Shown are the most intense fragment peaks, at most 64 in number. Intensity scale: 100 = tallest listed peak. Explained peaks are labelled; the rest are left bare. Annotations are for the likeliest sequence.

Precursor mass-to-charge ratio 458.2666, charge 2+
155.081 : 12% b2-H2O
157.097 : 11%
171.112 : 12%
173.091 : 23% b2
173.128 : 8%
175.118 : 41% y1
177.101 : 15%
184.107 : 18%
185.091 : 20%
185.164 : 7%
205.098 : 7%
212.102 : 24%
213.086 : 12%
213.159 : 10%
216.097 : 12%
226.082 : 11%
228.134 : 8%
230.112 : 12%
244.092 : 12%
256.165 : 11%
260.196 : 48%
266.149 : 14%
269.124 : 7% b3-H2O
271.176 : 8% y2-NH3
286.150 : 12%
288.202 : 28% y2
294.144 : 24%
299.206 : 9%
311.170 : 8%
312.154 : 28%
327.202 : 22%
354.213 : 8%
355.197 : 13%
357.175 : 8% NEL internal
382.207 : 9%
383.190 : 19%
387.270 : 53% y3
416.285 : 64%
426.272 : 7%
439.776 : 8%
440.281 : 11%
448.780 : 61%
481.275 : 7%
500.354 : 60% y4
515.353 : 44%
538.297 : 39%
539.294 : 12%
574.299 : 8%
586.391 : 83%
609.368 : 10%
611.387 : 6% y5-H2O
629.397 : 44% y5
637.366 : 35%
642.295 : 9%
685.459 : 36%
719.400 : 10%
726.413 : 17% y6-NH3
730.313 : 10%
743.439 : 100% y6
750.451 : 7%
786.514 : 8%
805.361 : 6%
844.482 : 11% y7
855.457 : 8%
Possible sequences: {"ATNELVIR": "favoured", "ATNELVLR": "outside chance"}

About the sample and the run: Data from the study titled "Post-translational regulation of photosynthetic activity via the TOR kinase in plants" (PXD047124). Sample source (organism): Nicotiana benthamiana. Recorded for this sample: material: leaf; treatment: AZD-8055 (TOR inhibitor); dose: 10 µM. Proteolysis: trypsin. Fragmentation by HCD; spectra measured on Q Exactive.